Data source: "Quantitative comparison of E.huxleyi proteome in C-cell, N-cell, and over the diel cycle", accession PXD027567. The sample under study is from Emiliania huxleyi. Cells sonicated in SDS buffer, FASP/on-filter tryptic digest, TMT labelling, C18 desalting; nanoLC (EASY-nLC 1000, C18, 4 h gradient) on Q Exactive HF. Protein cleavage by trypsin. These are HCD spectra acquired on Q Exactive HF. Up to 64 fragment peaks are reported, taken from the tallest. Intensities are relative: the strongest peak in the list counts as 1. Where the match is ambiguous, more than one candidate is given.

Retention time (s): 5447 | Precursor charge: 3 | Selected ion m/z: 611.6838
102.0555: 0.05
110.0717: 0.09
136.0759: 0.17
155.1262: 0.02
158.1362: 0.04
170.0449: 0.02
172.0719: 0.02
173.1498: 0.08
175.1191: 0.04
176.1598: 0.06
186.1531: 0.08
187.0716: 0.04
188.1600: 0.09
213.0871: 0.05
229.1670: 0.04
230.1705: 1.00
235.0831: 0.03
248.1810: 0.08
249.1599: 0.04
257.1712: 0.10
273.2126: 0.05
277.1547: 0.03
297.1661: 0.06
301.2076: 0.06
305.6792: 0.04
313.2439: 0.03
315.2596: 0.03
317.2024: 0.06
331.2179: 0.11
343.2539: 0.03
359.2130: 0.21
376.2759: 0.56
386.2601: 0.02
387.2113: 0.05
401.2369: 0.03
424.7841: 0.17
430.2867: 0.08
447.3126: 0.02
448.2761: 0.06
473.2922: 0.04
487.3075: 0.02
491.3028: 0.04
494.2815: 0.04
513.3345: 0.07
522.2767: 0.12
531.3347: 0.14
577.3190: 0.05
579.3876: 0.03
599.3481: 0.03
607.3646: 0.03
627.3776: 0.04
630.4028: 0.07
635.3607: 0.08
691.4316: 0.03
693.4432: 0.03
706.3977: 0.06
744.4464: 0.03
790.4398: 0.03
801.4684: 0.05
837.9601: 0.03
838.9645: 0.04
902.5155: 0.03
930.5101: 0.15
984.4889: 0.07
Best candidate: (tmt)-SLTVNGEIYNHK(tmt) (confidence 99%)
PTMs: a TMT 6/10/11-plex tag on the N-terminus and a TMT 6/10/11-plex tag on K12
Chemical formula: C76[13C]8H135N19[15N]2O24
Monoisotopic mass: 1832.0198 Da
Mass error: +5.3 ppm
Explained intensity: 54%
Bond coverage: 11 of 11
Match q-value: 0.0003
Precursor neutral mass: 1832.030 Da
Order not fixed by the main ion series: none
Identified fragments: y1 = 376.2759 | y2 = 513.3345 | y2++ = 257.1712 | y3 = 627.3776 | y4 = 790.4398 | b1 = 317.2024 | b2 = 430.2867 | b3 = 531.3347 | b4 = 630.4028 | b5 = 744.4464 | b6 = 801.4684 | b7 = 930.5101 | y3-NH3++ = 305.6792 | y4-NH3++ = 387.2113 | a7 = 902.5155 | immonium E = 102.0555 | immonium H = 110.0717 | immonium Y = 136.0759 | tag ion = 230.1705